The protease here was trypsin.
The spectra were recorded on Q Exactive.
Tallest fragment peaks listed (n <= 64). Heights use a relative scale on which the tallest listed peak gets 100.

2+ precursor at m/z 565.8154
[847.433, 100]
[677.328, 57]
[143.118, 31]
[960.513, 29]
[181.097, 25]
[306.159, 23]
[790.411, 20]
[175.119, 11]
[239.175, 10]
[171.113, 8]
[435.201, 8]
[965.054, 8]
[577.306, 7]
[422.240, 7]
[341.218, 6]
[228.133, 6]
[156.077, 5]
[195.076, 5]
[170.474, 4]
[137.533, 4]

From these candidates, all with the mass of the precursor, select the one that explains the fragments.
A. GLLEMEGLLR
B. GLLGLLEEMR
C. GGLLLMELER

B
Number of matched b and y ions: 4 for A, 9 for B and 5 for C.

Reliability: 99%
Explained peaks:
175.119,y1
306.159,y2
435.201,y3
677.328,y5
790.411,y6
847.433,y7
960.513,y8
171.113,b2
341.218,b4
143.118,a2